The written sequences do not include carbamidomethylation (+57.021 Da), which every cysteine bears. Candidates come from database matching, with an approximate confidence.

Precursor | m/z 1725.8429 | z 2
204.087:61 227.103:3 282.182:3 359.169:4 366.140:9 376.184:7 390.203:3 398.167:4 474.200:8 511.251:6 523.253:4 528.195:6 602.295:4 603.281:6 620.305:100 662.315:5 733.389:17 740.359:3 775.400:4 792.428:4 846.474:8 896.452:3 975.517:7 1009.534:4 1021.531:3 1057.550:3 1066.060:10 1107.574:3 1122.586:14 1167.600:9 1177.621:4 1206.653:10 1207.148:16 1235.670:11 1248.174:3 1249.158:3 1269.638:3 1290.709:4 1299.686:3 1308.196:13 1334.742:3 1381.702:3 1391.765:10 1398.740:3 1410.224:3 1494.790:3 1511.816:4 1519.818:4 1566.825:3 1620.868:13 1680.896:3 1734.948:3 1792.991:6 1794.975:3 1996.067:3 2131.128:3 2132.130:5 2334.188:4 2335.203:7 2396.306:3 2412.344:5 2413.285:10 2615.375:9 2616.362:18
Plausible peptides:
1) APIPEGNITQGVIFELLPFNDK carrying about 1038 Da of N-glycan of unsettled composition: very likely, 90%
Precursor neutral mass: 3449.671 Da
Peak assignments: 376.184: y3 +NDK; 523.253: y4 +F; 620.305: y5 +P; 733.389: y6 +L; 846.474: y7 +L; 975.517: y8 +E; 1122.586: y9 +F; 1235.670: y10 +I; 1334.742: y11 +V; 1391.765: y12 +G; 1519.818: y13 +Q; 1620.868: y14 +T; 2131.128: y19; 1066.060: y19^2; 282.182: b3 +API; 792.428: b8; 1021.531: b10 +TQ; 1177.621: b12 +GV; 1290.709: b13 +I; 1566.825: b15 +FE; 1792.991: b17 +LL; 602.295: y5-H2O; 603.281: y5-NH3; 1057.550: y19-NH3^2; 662.315: b7-NH3; 775.400: b8-NH3; 204.087: oxonium HexNAc; 366.140: oxonium HexHexNAc; 528.195: oxonium Hex2HexNAc; 1206.653: Y0^2; 1308.196: Y1^2; 2615.375: Y1; 227.103: PE internal; 359.169: PFN internal; 390.203: IFE internal; 398.167: PEGN internal; 474.200: PFND internal; 511.251: PEGNI internal; 1207.148: Y0^2 13C; 2132.130: y19 13C; 2616.362: Y1 13C

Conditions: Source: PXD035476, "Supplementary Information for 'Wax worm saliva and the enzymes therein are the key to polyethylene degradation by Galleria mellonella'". The biological material was derived from Galleria mellonella. Conditions of this sample: material: saliva; time: larva; medium: beeswax. The protease here was trypsin. Note that the instrument was Q Exactive HF.